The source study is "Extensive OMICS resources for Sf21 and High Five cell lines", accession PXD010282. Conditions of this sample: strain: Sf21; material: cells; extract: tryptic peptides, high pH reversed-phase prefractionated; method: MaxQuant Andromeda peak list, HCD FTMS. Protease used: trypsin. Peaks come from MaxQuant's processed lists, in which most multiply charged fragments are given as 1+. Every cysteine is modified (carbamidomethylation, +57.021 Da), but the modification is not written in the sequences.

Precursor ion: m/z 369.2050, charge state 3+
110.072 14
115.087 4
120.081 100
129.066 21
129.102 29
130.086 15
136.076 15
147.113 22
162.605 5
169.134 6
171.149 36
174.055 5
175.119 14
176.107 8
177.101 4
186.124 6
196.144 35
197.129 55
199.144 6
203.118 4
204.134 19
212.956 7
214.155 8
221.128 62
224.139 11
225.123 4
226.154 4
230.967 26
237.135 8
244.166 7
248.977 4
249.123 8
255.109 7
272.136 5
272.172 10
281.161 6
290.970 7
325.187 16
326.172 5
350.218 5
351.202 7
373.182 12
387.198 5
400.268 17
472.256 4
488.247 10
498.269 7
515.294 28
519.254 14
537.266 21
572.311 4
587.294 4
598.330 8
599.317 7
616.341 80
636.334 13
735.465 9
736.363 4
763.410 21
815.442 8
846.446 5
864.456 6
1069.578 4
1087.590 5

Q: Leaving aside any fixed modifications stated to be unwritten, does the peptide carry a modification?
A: None.

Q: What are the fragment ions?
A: y1 +K = 147.11; y2 +P = 244.17; y3 +R = 400.27; y4 +D = 515.29; y5 +T = 616.34; y6 +F = 763.41; y7 +T = 864.46; y1-H2O = 129.10; y1-NH3 = 130.09; y2-H2O = 226.15; y4-NH3 = 498.27; y5-H2O = 598.33; y5-NH3 = 599.32; y7-H2O = 846.45; b2-H2O = 224.14; b2-NH3 = 225.12; b3-H2O = 325.19; b3-NH3 = 326.17; b4-H2O = 472.26; a2 = 214.16; TDR internal = 373.18; immonium F = 120.08

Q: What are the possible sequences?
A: QITFTDRPK, 0.99

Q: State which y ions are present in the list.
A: y1, y2, y3, y4, y5, y6 and y7.

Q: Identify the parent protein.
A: SFRICE_013846 (LOC118269318, A0A2H1WTM8, Spodoptera frugiperda), residues 654 to 662; the same sequence is also encoded elsewhere (other genes: 1).

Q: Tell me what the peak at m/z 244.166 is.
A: The peak at m/z 244.166 comes from y2, that is, the last 2 residues (PK), charge 1+.

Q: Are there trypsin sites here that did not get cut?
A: Missed sites: 0.